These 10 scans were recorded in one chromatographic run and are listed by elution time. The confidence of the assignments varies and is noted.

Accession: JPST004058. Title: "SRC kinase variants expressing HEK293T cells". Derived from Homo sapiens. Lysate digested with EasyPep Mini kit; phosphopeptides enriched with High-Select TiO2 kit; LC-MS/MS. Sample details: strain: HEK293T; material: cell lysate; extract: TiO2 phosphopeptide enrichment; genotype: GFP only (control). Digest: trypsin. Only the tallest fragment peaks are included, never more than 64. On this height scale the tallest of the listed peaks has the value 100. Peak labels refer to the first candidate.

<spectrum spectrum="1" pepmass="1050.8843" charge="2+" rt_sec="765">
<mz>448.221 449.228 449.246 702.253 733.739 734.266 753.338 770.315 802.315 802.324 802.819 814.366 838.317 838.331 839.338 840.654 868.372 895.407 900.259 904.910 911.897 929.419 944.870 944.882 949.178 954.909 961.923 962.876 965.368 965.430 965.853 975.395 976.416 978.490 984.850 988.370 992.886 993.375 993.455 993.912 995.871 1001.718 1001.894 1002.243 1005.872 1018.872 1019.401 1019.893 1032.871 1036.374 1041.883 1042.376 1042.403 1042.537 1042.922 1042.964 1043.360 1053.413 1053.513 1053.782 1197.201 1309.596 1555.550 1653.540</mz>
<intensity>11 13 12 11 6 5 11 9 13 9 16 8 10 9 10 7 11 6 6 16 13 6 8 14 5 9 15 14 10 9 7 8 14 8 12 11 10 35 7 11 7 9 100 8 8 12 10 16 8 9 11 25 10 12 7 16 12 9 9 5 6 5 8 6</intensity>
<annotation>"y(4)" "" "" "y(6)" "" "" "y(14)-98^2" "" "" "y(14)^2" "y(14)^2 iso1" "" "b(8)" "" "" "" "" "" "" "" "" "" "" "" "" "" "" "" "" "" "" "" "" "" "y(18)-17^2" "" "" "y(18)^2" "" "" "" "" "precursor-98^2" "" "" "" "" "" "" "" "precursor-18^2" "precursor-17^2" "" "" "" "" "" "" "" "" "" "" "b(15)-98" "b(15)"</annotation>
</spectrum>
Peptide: DGSGT[Phospho]PSRHS[Phospho]LSGSS[Phospho]PGM[Oxidation]K 0.15; alternatively DGSGT[Phospho]PSRHSLS[Phospho]GSS[Phospho]PGM[Oxidation]K 0.10; alternatively DGS[Phospho]GTPSRHS[Phospho]LSGSS[Phospho]PGM[Oxidation]K 0.10; alternatively DGS[Phospho]GTPSRHSLS[Phospho]GSS[Phospho]PGM[Oxidation]K 0.05

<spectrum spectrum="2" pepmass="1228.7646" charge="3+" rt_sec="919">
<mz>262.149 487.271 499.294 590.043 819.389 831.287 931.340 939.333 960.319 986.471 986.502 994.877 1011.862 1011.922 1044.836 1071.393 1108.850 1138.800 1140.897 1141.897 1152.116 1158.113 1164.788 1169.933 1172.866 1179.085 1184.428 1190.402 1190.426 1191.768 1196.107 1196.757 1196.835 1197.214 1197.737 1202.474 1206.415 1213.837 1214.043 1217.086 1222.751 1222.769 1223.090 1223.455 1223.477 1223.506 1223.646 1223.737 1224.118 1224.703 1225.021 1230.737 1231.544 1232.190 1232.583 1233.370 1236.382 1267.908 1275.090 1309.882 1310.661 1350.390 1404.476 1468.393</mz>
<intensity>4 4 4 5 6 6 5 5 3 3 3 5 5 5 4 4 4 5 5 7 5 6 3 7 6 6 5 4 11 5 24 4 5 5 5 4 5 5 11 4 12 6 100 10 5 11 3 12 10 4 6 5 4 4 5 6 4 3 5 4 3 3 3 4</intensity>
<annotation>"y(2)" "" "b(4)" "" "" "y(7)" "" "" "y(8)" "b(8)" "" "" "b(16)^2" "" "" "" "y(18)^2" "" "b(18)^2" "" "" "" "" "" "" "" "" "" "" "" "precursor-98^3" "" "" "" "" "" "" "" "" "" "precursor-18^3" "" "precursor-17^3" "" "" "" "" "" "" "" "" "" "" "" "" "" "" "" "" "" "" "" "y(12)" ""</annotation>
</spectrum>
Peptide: QKIEKEDDS[Phospho]EGEES[Phospho]EEEEEGEEEGSES[Phospho]ESR 0.35; alternatively QKIEKEDDS[Phospho]EGEES[Phospho]EEEEEGEEEGS[Phospho]ESESR 0.35; alternatively QKIEKEDDS[Phospho]EGEES[Phospho]EEEEEGEEEGSESES[Phospho]R 0.05

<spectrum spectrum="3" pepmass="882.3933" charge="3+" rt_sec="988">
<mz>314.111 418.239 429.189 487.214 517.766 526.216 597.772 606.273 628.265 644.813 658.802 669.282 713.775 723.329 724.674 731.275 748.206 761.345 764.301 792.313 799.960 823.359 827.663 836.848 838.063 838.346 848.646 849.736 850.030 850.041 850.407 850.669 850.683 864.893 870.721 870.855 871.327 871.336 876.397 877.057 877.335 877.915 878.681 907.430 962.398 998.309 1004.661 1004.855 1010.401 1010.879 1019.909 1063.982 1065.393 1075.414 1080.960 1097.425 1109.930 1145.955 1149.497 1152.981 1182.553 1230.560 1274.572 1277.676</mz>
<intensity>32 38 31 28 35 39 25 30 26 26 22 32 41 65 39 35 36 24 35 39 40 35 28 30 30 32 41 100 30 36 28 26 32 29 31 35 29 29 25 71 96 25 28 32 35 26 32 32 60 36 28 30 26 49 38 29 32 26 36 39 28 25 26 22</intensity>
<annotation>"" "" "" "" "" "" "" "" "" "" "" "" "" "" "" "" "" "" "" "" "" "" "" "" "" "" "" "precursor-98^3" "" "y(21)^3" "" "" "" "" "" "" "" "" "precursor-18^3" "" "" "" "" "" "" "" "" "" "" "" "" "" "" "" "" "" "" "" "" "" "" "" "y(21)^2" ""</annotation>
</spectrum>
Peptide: PEGTC[Carbamidomethyl]SHSRDVGVVC[Carbamidomethyl]SRY[Phospho]TEIR 0.15; alternatively PSGEGS[Phospho]FSKPGDGGSPSKPSDHEPPK 0.05; alternatively PSGEGSFSKPGDGGSPSKPS[Phospho]DHEPPK 0.05

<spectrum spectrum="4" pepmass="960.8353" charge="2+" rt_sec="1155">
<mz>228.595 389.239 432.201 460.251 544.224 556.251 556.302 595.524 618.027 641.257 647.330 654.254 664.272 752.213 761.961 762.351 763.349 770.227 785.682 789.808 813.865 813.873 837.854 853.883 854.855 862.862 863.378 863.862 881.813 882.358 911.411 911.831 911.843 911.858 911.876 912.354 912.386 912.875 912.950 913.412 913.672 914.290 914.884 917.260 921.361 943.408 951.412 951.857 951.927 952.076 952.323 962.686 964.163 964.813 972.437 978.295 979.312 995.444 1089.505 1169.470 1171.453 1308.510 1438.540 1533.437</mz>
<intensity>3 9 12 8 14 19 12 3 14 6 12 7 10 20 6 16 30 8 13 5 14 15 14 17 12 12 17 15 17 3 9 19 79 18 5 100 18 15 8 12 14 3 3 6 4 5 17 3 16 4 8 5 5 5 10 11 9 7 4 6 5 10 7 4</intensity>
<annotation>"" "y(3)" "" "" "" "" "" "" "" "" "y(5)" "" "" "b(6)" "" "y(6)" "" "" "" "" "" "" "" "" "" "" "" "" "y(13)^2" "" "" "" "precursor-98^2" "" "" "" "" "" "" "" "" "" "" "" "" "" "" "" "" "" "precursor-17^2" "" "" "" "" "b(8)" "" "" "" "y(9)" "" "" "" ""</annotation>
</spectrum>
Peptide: ASKMS[Phospho]S[Phospho]PET[Phospho]DEEIEK 0.10; alternatively AS[Phospho]KMSS[Phospho]PET[Phospho]DEEIEK 0.10; alternatively AS[Phospho]KMS[Phospho]S[Phospho]PETDEEIEK 0.05; alternatively AS[Phospho]KMS[Phospho]SPET[Phospho]DEEIEK 0.05

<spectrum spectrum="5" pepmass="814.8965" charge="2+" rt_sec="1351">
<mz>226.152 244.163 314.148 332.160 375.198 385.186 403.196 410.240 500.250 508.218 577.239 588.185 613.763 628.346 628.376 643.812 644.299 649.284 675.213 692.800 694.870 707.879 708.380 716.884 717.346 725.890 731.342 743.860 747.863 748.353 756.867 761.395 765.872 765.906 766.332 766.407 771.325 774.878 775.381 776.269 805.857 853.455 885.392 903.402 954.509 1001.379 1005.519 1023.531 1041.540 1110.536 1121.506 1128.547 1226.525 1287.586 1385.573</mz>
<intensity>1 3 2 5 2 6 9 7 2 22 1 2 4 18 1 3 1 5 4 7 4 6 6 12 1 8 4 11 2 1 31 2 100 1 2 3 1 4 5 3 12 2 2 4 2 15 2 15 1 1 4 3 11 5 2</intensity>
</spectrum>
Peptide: no reliable match

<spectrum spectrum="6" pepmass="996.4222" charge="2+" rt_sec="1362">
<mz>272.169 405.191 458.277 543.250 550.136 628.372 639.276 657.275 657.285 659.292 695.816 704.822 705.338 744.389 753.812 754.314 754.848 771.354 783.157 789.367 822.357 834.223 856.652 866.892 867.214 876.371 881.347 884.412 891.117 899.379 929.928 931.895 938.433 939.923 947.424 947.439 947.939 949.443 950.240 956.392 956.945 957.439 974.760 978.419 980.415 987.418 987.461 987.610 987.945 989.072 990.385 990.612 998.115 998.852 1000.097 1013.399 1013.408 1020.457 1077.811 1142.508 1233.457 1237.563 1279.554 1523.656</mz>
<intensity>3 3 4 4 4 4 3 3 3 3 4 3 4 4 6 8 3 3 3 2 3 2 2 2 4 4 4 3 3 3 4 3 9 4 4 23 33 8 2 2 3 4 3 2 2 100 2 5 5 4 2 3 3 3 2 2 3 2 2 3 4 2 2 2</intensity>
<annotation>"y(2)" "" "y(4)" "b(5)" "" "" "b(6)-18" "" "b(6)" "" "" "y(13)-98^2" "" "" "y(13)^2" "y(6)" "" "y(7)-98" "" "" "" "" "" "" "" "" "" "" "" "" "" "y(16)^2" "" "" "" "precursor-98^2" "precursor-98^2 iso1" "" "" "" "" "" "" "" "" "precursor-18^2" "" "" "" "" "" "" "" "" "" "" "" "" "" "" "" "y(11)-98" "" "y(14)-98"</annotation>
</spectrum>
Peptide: EIQN[Deamidated]GNLHESDS[Phospho]ESVPR 0.35

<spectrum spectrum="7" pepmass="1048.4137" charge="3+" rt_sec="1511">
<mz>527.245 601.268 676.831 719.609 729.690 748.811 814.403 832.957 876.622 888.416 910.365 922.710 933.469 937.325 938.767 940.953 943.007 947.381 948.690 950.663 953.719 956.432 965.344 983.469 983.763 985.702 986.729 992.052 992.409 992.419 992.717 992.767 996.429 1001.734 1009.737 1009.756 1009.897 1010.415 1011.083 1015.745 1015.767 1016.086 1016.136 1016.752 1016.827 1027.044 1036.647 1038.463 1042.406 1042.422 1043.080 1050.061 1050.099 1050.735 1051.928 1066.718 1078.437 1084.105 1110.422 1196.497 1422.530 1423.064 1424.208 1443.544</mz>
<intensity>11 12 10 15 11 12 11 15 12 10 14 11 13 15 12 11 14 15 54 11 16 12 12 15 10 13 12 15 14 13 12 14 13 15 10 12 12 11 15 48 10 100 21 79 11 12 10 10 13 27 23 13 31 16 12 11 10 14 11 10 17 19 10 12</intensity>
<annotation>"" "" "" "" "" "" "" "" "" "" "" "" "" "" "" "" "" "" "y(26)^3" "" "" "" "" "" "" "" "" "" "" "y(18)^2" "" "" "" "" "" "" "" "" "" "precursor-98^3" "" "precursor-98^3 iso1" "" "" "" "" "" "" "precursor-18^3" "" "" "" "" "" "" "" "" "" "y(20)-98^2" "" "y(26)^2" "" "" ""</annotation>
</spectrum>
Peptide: VAEPGAEATS[Phospho]S[Phospho]TGEESGS[Phospho]EHPPAVPMHNK 0.10; alternatively VAEPGAEATS[Phospho]S[Phospho]TGEES[Phospho]GSEHPPAVPMHNK 0.10; alternatively VAEPGAEATS[Phospho]STGEES[Phospho]GS[Phospho]EHPPAVPMHNK 0.05; alternatively VAEPGAEATSS[Phospho]TGEES[Phospho]GS[Phospho]EHPPAVPMHNK 0.05

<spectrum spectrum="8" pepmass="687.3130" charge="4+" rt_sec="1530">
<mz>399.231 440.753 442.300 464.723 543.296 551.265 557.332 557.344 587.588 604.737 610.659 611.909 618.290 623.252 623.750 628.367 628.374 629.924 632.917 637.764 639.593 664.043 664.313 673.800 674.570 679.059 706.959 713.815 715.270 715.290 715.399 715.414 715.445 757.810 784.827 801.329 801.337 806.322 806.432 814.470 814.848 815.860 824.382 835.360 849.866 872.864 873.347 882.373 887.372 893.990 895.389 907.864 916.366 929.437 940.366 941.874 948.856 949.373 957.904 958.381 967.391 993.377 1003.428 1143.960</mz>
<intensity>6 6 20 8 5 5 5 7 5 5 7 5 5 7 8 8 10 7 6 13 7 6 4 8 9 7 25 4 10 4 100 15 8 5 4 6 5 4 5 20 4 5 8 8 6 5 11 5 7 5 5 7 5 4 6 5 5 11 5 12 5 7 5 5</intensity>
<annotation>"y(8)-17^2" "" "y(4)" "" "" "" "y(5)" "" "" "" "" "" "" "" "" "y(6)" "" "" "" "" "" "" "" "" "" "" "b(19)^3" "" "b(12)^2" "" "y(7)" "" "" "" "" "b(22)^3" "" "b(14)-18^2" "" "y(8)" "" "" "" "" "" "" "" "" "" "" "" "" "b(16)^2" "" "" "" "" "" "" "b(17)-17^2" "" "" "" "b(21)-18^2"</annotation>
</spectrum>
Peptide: EKEEETKT[Phospho]SN[Deamidated]GDLSDSTVSADPVVK 0.55; alternatively EKEEETKTS[Phospho]NGDLSDSTVSADPVVK as its M+1 isotope 0.10; alternatively EKEEETKTSNGDLS[Phospho]DSTVSADPVVK as its M+1 isotope 0.10; alternatively EKEEETKTSNGDLSDS[Phospho]TVSADPVVK as its M+1 isotope 0.05

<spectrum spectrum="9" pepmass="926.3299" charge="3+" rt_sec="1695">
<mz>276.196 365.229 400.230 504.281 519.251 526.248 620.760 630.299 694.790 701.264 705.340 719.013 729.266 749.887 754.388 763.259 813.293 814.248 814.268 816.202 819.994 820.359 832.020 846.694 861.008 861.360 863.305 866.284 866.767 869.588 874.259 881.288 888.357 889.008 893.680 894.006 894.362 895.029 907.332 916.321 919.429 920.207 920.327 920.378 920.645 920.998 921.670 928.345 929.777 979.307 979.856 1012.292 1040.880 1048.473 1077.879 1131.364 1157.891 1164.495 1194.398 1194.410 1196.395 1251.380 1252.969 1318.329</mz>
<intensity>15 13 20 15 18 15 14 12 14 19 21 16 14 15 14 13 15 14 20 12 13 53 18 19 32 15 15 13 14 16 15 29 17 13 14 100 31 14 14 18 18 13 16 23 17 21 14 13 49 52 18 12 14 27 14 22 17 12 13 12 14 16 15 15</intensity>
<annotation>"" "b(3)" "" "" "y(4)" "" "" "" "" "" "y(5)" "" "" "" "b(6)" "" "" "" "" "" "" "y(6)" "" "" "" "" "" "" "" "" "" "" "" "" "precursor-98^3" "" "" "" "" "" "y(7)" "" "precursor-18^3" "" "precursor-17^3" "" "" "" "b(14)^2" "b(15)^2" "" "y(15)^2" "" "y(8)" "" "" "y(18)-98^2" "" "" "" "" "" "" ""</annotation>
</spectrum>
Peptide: KVHPYEDS[Phospho]DS[Phospho]S[Phospho]EDEVDWQDTR 0.70

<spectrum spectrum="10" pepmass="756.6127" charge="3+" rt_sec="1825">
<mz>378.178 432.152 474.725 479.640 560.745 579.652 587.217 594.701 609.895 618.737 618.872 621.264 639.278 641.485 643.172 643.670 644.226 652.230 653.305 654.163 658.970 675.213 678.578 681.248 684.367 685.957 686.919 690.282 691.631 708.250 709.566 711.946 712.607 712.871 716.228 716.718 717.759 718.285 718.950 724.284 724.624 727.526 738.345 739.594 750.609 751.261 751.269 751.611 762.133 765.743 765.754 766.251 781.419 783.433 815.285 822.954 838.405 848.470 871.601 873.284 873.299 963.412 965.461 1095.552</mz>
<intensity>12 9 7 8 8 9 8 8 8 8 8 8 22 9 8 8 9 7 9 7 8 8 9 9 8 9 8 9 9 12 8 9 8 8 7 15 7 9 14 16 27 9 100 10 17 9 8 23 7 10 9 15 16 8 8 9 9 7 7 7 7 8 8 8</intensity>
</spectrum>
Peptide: unknown